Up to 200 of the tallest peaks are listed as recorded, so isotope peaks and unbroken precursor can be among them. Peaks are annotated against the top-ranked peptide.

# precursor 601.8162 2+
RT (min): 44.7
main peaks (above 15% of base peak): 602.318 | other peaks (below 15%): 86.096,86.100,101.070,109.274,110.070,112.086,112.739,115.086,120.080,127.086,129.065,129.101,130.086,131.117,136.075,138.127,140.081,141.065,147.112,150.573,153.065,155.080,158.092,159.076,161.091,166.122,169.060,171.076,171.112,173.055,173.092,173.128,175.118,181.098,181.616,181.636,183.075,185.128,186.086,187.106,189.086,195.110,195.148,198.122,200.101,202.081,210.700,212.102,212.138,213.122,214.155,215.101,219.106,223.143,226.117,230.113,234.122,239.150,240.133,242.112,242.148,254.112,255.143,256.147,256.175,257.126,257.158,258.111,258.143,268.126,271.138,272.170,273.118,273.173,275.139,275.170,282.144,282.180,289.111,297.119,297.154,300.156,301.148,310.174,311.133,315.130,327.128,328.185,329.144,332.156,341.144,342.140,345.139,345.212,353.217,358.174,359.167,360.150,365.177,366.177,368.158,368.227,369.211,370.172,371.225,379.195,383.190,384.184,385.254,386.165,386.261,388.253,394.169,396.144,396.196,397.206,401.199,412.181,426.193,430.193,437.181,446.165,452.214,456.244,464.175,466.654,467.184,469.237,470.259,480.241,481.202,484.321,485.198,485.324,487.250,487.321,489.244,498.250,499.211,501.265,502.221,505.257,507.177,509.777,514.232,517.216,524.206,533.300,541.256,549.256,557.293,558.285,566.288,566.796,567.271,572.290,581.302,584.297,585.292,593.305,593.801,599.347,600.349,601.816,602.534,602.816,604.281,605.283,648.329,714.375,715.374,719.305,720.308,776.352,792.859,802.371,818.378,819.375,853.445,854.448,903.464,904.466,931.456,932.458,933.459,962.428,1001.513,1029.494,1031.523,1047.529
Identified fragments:
ion	m/z
y4	484.321
b6	719.305
y2-NH3	255.143
y4 isotope	485.324
internal DVL	328.185
y2	272.170
y1	175.118
b2	186.086
y6	714.375
b7	818.378
b8	931.456
precursor²⁺	601.816
y5	599.347
y2-NH3 isotope	256.147
y3	385.254
precursor-NH3²⁺	593.305
immonium L/I	86.096
a2	158.092
b5	604.281
y2 isotope	273.173
immonium F	120.080
a8	903.464
y3-NH3	368.227
y9-H2O²⁺	557.293
immonium R-NH3	112.086
y7-NH3	853.445
y3 isotope	386.261
b2-NH3	169.060
Putative peptide: ANFRDDVLPR [confident, 99%]
PTMs: none
Elemental formula: C52H83N17O16
Monoisotopic mass: 1201.6204 Da
Cleavages seen: 7 of 9
Measured neutral mass: 1201.618 Da
Order not fixed by the main ion series: A1-N2, F3-R4

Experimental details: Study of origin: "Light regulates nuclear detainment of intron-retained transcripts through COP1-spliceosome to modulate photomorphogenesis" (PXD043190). The origin of the sample is Arabidopsis thaliana. Sample details: genotype: DCS2 overexpression (YFP tag); treatment: immunoprecipitation bait DCS2 (YFP tag). Proteolysis was carried out with trypsin. For these measurements the instrument was Orbitrap Fusion and fragmentation was done by HCD.